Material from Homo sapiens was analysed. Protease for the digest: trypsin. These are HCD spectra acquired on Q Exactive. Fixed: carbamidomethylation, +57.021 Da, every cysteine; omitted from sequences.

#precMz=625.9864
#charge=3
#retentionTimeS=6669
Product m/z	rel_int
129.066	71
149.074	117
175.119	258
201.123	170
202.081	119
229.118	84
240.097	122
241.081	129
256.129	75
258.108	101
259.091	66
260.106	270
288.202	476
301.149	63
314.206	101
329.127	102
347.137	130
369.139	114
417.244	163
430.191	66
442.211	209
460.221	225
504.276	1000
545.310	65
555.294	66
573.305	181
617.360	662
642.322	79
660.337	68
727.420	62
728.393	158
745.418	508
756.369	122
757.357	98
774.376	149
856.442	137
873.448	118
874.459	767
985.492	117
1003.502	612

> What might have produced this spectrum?
MQSLISNVEEQLSEIR
Posterior probability: 99%

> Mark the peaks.
175.119 y1 | 201.123 internal SL | 202.081 internal SN | 229.118 internal VE | 240.097 internal EQ-H2O | 241.081 internal EE-H2O | 258.108 internal EQ | 259.091 internal EE | 260.106 b2 | 288.202 y2 | 301.149 internal SNV | 314.206 internal SLI | 329.127 b3-H2O | 347.137 b3 | 417.244 y3 | 430.191 internal SNVE | 442.211 b4-H2O | 460.221 b4 | 504.276 y4 | 545.310 a5 | 555.294 b5-H2O | 573.305 b5 | 617.360 y5 | 642.322 b6-H2O | 660.337 b6 | 728.393 y6-NH3 | 745.418 y6 | 756.369 b7-H2O | 757.357 b7-NH3 | 774.376 b7 | 856.442 y7-H2O | 873.448 b8 | 874.459 y7 | 985.492 y8-H2O | 1003.502 y8

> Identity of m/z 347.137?
Assignment for m/z 347.137: b3, i.e. the first 3 residues (MQS), charge 1+.

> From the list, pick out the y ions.
y1, y2, y3, y4, y5, y6, y7 and y8.

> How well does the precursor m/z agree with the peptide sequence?
m/z calculated: 625.9875. Resulting error: -1.8 ppm.